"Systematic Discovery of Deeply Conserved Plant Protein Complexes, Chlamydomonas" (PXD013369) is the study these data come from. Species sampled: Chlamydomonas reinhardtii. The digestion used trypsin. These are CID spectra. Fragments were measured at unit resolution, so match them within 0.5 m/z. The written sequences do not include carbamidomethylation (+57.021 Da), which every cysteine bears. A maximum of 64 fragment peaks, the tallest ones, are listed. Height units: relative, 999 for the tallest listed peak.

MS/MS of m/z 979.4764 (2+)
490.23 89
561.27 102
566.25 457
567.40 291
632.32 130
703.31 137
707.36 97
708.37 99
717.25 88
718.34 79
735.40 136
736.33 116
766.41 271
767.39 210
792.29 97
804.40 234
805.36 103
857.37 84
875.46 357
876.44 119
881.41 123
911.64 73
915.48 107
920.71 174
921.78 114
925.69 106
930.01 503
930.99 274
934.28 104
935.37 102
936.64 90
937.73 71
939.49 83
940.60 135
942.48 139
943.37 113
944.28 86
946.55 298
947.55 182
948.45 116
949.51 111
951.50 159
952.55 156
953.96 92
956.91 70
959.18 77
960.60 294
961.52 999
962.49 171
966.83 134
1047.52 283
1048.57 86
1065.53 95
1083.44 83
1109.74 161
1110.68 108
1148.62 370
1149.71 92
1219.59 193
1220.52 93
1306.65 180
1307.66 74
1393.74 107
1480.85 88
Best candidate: VFGSSSSSATTAATAAAAGSGAK
Certainty: very strong
Other possibilities: none
Elemental formula: C80H132N24O33; Error: -0.3 ppm; Intensity explained: 39%; Bonds covered: 14 of 22; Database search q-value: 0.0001; Protein: U3 small nucleolar RNA-associated protein 25 (CHLRE_04g218300v5, A0A2K3DU20); Location: 395-417; Observed mass: 1956.938 Da
Matched peaks:
490.23 89 y6
561.27 102 y7
566.25 457 ?
567.40 291 ?
632.32 130 y8
703.31 137 y9
707.36 97 ?
708.37 99 ?
717.25 88 ?
718.34 79 ?
735.40 136 ?
736.33 116 ?
766.41 271 ?
767.39 210 ?
792.29 97 b9-H2O
804.40 234 y10
805.36 103 y10 iso1
857.37 84 ?
875.46 357 y11
876.44 119 y11 iso1
881.41 123 ?
911.64 73 ?
915.48 107 ?
920.71 174 ?
921.78 114 ?
925.69 106 ?
930.01 503 y22++
930.99 274 ?
934.28 104 ?
935.37 102 ?
936.64 90 ?
937.73 71 ?
939.49 83 ?
940.60 135 ?
942.48 139 ?
943.37 113 ?
944.28 86 ?
946.55 298 y12
947.55 182 y12 iso1
948.45 116 ?
949.51 111 ?
951.50 159 ?
952.55 156 ?
953.96 92 ?
956.91 70 ?
959.18 77 ?
960.60 294 ?
961.52 999 ?
962.49 171 ?
966.83 134 ?
1047.52 283 y13
1048.57 86 y13 iso1
1065.53 95 b12-H2O
1083.44 83 b12
1109.74 161 ?
1110.68 108 ?
1148.62 370 y14
1149.71 92 y14 iso1
1219.59 193 y15
1220.52 93 y15 iso1
1306.65 180 y16
1307.66 74 y16 iso1
1393.74 107 y17
1480.85 88 y18